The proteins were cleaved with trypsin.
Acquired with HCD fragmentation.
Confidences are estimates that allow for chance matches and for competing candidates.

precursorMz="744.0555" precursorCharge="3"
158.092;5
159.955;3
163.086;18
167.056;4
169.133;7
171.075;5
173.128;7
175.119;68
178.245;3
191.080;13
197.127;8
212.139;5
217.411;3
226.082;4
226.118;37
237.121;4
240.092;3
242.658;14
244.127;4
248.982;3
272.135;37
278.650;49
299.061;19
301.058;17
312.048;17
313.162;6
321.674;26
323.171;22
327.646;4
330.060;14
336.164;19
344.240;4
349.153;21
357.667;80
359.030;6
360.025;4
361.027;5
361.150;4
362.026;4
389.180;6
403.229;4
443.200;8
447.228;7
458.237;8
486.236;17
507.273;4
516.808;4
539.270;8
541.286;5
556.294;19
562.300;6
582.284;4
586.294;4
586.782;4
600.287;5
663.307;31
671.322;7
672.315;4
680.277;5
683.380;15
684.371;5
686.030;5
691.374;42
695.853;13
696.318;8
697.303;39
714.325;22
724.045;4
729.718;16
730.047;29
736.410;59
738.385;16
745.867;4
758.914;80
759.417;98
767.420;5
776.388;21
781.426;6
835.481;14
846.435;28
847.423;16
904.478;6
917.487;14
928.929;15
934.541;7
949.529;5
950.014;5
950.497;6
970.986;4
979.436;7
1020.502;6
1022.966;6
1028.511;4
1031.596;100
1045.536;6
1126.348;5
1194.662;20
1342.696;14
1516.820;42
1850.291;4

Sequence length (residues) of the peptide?
Residue count: 18.

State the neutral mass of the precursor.
The value is 2229.145 Da, the product of (m/z − 1.00728) and 3.

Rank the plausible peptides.
(carb)-DQRRDPPQYPVVPVHLDR
Match probability: 0.99

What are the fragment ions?
y1 +R (175.119) | y3 +LD (403.229) | y6 +PVH (736.410) | y7 +V (835.481) | y8 +V (934.541) | y9 +P (1031.596) | y10 +Y (1194.662) | y13 +PPQ (1516.820) | y13^2+ (758.914) | y17^3+ (691.374) | b3 +(carb)-DQR (443.200) | b5 +RD (714.325) | b5^2+ (357.667) | b9^2+ (600.287) | b17^2+ (1028.511) | y1-NH3 (158.092) | y2-H2O (272.135) | b5-H2O (696.318) | b5-NH3 (697.303) | b5-NH3^2+ (349.153) | prec-NH3^3+ (738.385) | internal-PV-CO (169.133) | internal-PV (197.127) | internal-PQ (226.118) | internal-PPQ (323.171) | internal-PQY (389.180) | internal-PPQY (486.236) | internal-QRRD (556.294) | internal-PVHLD (562.300) | internal-PQYPVV (684.371) | y13^2+ 13C (759.417)